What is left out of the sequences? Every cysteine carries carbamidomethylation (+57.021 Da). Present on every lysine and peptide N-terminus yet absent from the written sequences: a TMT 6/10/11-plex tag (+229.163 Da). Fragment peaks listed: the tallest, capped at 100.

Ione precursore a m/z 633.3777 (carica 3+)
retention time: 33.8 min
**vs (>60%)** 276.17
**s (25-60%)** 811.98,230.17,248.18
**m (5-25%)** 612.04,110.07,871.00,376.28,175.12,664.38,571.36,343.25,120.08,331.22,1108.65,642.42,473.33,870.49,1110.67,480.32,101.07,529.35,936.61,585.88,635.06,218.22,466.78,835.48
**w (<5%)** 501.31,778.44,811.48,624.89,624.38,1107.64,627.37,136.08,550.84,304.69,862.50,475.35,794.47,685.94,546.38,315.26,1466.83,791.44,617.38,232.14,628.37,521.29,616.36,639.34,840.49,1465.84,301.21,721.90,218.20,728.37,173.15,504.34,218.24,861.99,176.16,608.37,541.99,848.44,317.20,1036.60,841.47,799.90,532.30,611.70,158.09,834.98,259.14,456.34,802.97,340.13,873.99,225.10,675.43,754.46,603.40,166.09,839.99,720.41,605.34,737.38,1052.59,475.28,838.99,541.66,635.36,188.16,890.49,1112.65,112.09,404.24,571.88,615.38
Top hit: LIDKEIISHDTR (confidence 0.99)
Molecular formula: C78[13C]8H146N20[15N]2O25
Precursor error: +3.9 ppm
Intensity explained: 49%
Bond coverage: 10 of 11
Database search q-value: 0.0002
Protein: NADH-cytochrome b5 reductase 3 (Cyb5r3, P20070)
Species: Rattus norvegicus
Order taken from the database: K4-E5
Annotation: 175.12 (y1); 276.17 (y2); 728.37 (y6); 664.38 (y9^2+); 721.90 (y10^2+); 778.44 (y11^2+); 343.25 (b1); 456.34 (b2); 571.36 (b3); 529.35 (b5^2+); 585.88 (b6^2+); 642.42 (b7^2+); 685.94 (b8^2+); 754.46 (b9^2+); 811.98 (b10^2+); 862.50 (b11^2+); 158.09 (y1-NH3); 259.14 (y2-NH3); 802.97 (b10-H2O^2+); 315.26 (a1); 627.37 (p-H2O^3+); 225.10 (internal SH); 340.13 (internal SHD); 110.07 (immonium H); 112.09 (immonium R-NH3); 230.17 (tag ion)

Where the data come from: Organism(s): Rattus norvegicus. Recorded for this sample: material: adenohypophysis; multiplexed conditions: negative control and GnRH (gonadorelin) treated. The digesting enzyme was trypsin. The instrument in this experiment was Q Exactive HF; ions were fragmented by HCD.